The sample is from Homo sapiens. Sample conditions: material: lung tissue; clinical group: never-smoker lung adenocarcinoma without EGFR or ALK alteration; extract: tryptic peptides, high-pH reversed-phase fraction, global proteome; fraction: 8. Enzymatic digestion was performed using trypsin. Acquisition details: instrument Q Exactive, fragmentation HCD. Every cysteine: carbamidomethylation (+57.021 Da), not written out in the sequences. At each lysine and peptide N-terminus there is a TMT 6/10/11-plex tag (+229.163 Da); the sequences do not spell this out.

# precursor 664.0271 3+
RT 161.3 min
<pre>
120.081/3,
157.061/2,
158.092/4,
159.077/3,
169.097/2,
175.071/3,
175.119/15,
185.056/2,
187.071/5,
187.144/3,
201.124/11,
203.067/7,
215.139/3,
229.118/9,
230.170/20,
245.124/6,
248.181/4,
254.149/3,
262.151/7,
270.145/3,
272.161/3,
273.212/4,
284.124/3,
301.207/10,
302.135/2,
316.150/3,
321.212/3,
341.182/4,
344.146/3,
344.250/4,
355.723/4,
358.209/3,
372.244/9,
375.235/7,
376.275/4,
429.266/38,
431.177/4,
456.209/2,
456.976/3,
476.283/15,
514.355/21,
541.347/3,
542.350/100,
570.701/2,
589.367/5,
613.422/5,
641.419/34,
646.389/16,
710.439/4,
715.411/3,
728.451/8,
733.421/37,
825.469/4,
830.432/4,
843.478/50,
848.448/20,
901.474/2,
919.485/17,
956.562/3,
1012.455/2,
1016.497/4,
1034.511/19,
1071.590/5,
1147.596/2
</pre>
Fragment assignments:
y1-NH3+	158.092
internal DA-CO	159.077
internal SD-CO	175.071
y1+	175.119
internal SD-H2O	185.056
internal DA	187.071
internal LT-CO	187.144
internal LS	201.124
internal SD	203.067
internal LT	215.139
internal DL	229.118
cleaved tag	230.170
y2-NH3+	245.124
internal GLT-H2O	254.149
y2+	262.151
internal GLT	272.161
a1+	273.212
internal VSD-H2O	284.124
b1+	301.207
internal VSD	302.135
internal SDL	316.150
internal DLD	344.146
a2+	344.250
y3-NH3+	358.209
b2+	372.244
y3+	375.235
b3+	429.266
internal SDLD	431.177
y4+	476.283
a4+	514.355
b4+	542.350
y5+	589.367
a5+	613.422
b5+	641.419
y6+	646.389
b6-H2O+	710.439
y7-H2O+	715.411
b6+	728.451
y7+	733.421
b7-H2O+	825.469
y8-H2O+	830.432
b7+	843.478
y8+	848.448
y9-H2O+	901.474
y9+	919.485
b8+	956.562
y10-H2O+	1016.497
y10+	1034.511
b9+	1071.590
y11+	1147.596
Peptide candidates:
* AAGLVSDLDADSGLTLSR - 99%
Mods: only the fixed ones | Bond coverage: 17 of 17 | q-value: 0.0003 | Neutral mass: 1989.059 Da | Residues whose order the peaks leave open: none